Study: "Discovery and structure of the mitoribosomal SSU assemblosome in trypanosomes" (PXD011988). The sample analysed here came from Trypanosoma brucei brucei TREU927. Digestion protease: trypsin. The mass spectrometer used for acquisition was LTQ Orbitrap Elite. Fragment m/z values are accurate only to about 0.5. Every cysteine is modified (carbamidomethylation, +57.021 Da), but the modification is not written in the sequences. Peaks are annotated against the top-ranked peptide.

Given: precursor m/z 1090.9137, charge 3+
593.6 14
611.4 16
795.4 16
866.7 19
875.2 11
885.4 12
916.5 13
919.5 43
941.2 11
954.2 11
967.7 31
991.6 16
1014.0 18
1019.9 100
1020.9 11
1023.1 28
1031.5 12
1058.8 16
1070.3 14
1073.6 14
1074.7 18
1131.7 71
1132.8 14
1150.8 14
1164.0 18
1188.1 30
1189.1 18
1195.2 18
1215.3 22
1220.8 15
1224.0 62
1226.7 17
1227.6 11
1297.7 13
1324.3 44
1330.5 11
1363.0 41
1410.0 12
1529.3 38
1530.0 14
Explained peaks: 1226.7 = y11, 967.7 = y17 2+, 1031.5 = y18 2+, 1131.7 = y20 2+, 1188.1 = y21 2+, 1224.0 = y22 2+, 954.2 = y26 3+, 1529.3 = y28 2+, 1019.9 = y28 3+, 1363.0 = b25 2+, 991.6 = b10-H2O, 1227.6 = y11 isotope
Proposed peptides: {"TIPVTLSLALAEQWADATYPGHQFLSTALR": 0.90}
Calculated mass: 3269.7085 Da
Bond coverage: 9 of 29
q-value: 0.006
Taxon: Trypanosoma brucei
Measured neutral mass: 3269.719 Da